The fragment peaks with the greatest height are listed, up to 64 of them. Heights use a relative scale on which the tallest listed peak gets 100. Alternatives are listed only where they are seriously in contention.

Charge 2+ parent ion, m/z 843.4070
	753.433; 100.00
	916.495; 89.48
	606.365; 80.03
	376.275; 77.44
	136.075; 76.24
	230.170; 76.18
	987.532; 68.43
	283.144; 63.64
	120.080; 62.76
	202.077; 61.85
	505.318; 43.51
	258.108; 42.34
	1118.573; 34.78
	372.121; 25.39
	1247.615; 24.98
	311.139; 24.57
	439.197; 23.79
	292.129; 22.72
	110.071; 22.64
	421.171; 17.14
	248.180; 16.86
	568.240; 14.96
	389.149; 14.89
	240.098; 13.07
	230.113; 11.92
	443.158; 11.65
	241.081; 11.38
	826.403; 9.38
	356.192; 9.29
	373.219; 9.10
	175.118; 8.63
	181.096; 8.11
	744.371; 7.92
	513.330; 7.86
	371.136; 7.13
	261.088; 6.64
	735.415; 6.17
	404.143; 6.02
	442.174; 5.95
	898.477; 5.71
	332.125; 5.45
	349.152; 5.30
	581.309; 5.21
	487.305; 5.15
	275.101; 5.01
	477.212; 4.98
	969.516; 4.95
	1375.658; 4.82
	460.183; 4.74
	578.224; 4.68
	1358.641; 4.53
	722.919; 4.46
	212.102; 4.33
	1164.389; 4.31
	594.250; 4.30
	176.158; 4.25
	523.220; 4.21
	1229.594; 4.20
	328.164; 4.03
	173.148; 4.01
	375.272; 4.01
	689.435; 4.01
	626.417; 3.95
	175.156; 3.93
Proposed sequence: FYQEMAYFTEK(+229.16) (0.99)
Modified residues: a TMT 6/10/11-plex tag on K11
Molecular formula: C77[13C]4H113N14[15N]O22S
Monoisotopic mass: 1684.8010 Da
Precursor error: -0.9 ppm
Bonds covered: 9 of 10
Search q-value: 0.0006
Order not fixed by the main ion series: F1-Y2
Peak identities: imm F 120.080, imm Y 136.075, QE-CO internal 230.113, tag ion 230.170, QE-H2O internal 240.098, QE internal 258.108, EM internal 261.088, a2 283.144, YQ internal 292.129, b2 311.139, EMA internal 332.125, QEM-H2O internal 371.136, y1 376.275, QEM internal 389.149, YQE internal 421.171, b3 439.197, QEMA internal 460.183, y2-H2O 487.305, y2 505.318, b4 568.240, y3 606.365, y4 753.433, y5 916.495, y6-H2O 969.516, y6 987.532, y7 1118.573, y8-H2O 1229.594, y8 1247.615, y9-NH3 1358.641

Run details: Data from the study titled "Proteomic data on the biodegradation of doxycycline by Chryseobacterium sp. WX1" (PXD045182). Species sampled: Chryseobacterium sp. P567. Conditions of this sample: strain: WX1; material: cells; time: 24 h; medium: doxycycline degradation medium. Cleaved with trypsin. Mass spectrometer: Orbitrap Exploris 480. Fragmentation method: HCD.